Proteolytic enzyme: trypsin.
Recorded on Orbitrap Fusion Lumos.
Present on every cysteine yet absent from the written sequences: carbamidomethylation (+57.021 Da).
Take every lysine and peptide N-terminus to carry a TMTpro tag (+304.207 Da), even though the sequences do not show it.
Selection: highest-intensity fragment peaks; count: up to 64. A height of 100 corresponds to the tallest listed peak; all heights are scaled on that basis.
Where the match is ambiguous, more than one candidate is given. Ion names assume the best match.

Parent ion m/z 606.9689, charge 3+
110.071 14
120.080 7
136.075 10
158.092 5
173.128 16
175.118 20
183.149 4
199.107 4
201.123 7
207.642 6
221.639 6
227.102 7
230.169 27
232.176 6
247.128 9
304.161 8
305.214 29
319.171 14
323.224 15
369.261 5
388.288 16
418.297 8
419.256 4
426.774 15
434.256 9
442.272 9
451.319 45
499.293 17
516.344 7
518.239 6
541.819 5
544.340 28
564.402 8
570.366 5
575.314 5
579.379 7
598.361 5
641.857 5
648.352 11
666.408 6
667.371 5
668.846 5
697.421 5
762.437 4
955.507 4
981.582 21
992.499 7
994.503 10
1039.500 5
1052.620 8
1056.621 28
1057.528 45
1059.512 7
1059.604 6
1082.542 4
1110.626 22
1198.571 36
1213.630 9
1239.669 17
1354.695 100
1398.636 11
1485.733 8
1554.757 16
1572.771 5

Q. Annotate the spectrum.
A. 247.128: y2 +LD, 369.261: b1^2+ +K, 426.774: b2^2+ +D, 981.582: b3 +E, 1110.626: b4 +E, 1239.669: b5 +E, 1354.695: b6 +D, 1485.733: b7 +M, 1572.771: b8 +S, 668.846: b6-H2O^2+, 1554.757: b8-H2O, 305.214: whole tag

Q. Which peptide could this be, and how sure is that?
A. KDEEEDMSLD, secure

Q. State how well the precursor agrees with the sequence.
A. The expected m/z is 606.9689, making the error -0.1 ppm.

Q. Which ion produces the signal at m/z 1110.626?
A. You are looking at b4 at m/z 1110.626, which corresponds to the first 4 residues (KDEE), charge 1+.

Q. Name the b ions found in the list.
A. b1, b2, b3, b4, b5, b6, b7 and b8.